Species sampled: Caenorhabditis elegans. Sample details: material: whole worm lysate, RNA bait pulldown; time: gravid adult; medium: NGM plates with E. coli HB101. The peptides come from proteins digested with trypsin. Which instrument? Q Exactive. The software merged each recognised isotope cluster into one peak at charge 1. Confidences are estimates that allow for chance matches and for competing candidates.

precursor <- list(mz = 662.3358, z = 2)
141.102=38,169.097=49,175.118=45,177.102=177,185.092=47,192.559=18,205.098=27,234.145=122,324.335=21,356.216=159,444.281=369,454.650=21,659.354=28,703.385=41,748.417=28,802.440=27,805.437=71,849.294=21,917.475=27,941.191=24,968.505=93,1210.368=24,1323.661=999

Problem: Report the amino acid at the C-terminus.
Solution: K, lysine.

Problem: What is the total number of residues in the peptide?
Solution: Peptide length = 12 residues.

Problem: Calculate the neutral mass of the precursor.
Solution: Neutral mass = 2 × (m/z − 1.00728) = 1322.657 Da.

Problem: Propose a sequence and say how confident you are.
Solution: GFTTDVC[+57.0215]VPISK (prob. 0.99)

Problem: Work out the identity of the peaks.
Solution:
177.10: a2
205.10: b2
234.15: y2
444.28: y4
703.39: y6
802.44: y7
917.48: y8
1323.66: parent

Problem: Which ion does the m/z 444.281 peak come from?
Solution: Peak m/z 444.281 -> y4: the last 4 residues (PISK), charge 1+.

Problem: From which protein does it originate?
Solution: D-lactate dehydrogenase (cytochrome) (CELE_F32D8.12, Q8I4K2), residues 350 to 361.